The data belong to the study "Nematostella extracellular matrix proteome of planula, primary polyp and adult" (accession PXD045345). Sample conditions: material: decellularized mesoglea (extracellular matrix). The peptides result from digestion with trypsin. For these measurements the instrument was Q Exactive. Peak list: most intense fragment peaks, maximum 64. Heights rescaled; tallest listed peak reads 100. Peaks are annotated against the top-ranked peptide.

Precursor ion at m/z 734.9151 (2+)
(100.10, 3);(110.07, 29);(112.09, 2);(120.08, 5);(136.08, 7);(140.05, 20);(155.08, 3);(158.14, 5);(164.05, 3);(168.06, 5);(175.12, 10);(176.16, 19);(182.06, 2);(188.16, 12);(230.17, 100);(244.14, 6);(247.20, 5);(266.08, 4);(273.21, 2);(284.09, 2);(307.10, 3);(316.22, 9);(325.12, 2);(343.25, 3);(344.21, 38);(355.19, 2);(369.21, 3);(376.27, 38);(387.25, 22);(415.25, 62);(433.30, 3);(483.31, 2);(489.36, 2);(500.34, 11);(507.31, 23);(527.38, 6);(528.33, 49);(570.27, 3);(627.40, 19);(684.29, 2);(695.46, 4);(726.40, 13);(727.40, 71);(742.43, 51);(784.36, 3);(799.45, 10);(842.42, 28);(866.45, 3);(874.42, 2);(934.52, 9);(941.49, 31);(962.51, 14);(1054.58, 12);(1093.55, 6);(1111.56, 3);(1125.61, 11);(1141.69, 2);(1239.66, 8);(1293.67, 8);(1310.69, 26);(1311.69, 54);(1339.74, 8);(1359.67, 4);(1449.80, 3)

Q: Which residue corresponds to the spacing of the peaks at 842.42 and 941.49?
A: The residue matching the gap of 99.07 is valine (V), residue mass 99.07.

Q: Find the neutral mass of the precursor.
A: With 1.00728 as the proton mass, (m/z − 1.00728) × 2 = 1467.816 Da.

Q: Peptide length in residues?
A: Residues: 9.

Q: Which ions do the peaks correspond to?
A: 136.08 immonium Y | 230.17 tag ion | 316.22 a1 | 344.21 b1 | 376.27 y1 | 387.25 a2 | 415.25 b2 | 500.34 a3 | 507.31 y2 | 528.33 b3 | 627.40 b4 | 726.40 precursor-NH3++ | 727.40 y4 | 742.43 b5 | 799.45 b6 | 842.42 y5 | 934.52 a7 | 941.49 y6 | 962.51 b7 | 1054.58 y7 | 1093.55 b8 | 1125.61 y8

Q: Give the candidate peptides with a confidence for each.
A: (tmt)-NAIVDGYMK(tmt)
ID confidence: confident
Alternatives: -

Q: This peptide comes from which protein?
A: Uncharacterized protein (NEMVEDRAFT_v1g36808, A7S1M6), residues 98 to 106.

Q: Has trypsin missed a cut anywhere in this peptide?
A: None.